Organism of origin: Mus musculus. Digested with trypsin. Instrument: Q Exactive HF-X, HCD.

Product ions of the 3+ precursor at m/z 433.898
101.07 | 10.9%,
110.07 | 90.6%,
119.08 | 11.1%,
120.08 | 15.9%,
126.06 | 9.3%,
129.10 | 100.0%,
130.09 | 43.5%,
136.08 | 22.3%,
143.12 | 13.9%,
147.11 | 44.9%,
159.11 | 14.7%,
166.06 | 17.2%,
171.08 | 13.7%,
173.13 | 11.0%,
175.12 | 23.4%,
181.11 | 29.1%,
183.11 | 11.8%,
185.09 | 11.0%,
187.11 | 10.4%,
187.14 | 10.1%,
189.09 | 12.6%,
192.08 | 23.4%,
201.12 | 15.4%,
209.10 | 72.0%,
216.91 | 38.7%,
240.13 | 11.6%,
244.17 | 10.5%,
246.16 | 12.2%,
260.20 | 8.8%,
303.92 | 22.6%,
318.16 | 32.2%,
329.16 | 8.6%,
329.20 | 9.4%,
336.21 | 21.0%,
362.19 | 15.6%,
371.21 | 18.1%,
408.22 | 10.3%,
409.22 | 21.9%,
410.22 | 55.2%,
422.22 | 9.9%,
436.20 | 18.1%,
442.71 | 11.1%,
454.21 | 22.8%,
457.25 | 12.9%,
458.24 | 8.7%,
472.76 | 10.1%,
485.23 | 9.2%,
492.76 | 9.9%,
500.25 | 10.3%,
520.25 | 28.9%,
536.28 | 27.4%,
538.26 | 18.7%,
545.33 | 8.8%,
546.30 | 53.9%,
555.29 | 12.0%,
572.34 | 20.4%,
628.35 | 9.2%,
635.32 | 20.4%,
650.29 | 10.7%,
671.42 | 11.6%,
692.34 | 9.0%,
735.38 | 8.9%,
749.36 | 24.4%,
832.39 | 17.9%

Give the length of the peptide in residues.
11 residues.

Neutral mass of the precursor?
M = (m/z − 1.00728) × 3 = 1298.672 Da.

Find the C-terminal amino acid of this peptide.
Lysine (K)

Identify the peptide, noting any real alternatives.
- AHFTRDPSQLK [confident]

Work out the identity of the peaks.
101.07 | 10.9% [imm Q],
110.07 | 90.6% [imm H],
119.08 | 11.1% [n/a],
120.08 | 15.9% [imm F],
126.06 | 9.3% [n/a],
129.10 | 100.0% [y1-H2O+],
130.09 | 43.5% [y1-NH3+],
136.08 | 22.3% [n/a],
143.12 | 13.9% [n/a],
147.11 | 44.9% [y1+],
159.11 | 14.7% [n/a],
166.06 | 17.2% [n/a],
171.08 | 13.7% [n/a],
173.13 | 11.0% [n/a],
175.12 | 23.4% [n/a],
181.11 | 29.1% [a2+],
183.11 | 11.8% [n/a],
185.09 | 11.0% [n/a],
187.11 | 10.4% [n/a],
187.14 | 10.1% [n/a],
189.09 | 12.6% [n/a],
192.08 | 23.4% [n/a],
201.12 | 15.4% [n/a],
209.10 | 72.0% [b2+],
216.91 | 38.7% [n/a],
240.13 | 11.6% [n/a],
244.17 | 10.5% [n/a],
246.16 | 12.2% [n/a],
260.20 | 8.8% [y2+],
303.92 | 22.6% [n/a],
318.16 | 32.2% [n/a],
329.16 | 8.6% [n/a],
329.20 | 9.4% [n/a],
336.21 | 21.0% [n/a],
362.19 | 15.6% [n/a],
371.21 | 18.1% [n/a],
408.22 | 10.3% [n/a],
409.22 | 21.9% [n/a],
410.22 | 55.2% [y10+++],
422.22 | 9.9% [n/a],
436.20 | 18.1% [n/a],
442.71 | 11.1% [n/a],
454.21 | 22.8% [n/a],
457.25 | 12.9% [n/a],
458.24 | 8.7% [n/a],
472.76 | 10.1% [y8++],
485.23 | 9.2% [n/a],
492.76 | 9.9% [n/a],
500.25 | 10.3% [n/a],
520.25 | 28.9% [internal FTRD],
536.28 | 27.4% [n/a],
538.26 | 18.7% [n/a],
545.33 | 8.8% [n/a],
546.30 | 53.9% [y9++],
555.29 | 12.0% [n/a],
572.34 | 20.4% [y5+],
628.35 | 9.2% [n/a],
635.32 | 20.4% [n/a],
650.29 | 10.7% [n/a],
671.42 | 11.6% [n/a],
692.34 | 9.0% [n/a],
735.38 | 8.9% [n/a],
749.36 | 24.4% [n/a],
832.39 | 17.9% [n/a]
Probable co-eluting peptide: HASASVGGPEAYR [z=3] - 175.12 [y1+]; 409.22 [y3+]; 454.21 [b5+]; 538.26 [y4+]; 635.32 [y5+]; 749.36 [y7+]